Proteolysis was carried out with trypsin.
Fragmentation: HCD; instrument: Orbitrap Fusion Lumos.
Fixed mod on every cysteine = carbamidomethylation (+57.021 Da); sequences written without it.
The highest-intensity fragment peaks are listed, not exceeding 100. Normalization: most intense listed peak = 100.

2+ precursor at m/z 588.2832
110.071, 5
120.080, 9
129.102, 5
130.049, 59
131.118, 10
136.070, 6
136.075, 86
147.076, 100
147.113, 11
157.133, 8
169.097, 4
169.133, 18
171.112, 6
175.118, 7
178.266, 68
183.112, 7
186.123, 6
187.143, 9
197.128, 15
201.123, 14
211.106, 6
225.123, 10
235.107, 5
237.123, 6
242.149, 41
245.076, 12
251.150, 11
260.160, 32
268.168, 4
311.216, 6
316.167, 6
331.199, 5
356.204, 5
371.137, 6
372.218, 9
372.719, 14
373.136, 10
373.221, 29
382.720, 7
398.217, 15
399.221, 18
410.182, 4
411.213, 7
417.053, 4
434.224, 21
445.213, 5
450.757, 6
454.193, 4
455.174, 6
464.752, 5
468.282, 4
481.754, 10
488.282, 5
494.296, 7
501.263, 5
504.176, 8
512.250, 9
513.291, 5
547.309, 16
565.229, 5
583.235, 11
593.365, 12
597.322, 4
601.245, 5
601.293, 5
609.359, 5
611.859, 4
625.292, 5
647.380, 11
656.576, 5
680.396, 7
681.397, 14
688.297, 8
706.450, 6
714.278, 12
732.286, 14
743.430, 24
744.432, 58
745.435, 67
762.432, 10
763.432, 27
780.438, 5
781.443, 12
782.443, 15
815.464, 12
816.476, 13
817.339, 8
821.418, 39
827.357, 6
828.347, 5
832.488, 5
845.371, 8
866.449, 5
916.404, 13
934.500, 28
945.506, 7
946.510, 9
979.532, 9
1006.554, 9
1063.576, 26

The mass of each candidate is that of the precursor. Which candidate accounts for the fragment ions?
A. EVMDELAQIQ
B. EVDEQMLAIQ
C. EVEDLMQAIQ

Pick B, EVDEQMLAIQ. Matched b and y ions stand at 3 for A, 7 for B and 5 for C.

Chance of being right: 99%
Labelled peaks: 147.076 y(1); 130.049 y(1)-NH3; 242.149 y(2)-H2O; 260.160 y(2); 732.286 b(6); 201.123 a(2); 916.404 b(8); 714.278 b(6)-H2O; 583.235 b(5)-H2O; 373.136 int DEQ; 845.371 b(7); 504.176 int DEQM; 211.106 b(2)-H2O; 827.357 b(7)-H2O; 455.174 b(4)-H2O; 316.167 int MLA; 601.245 b(5); 828.347 b(7)-NH3; 331.199 y(3)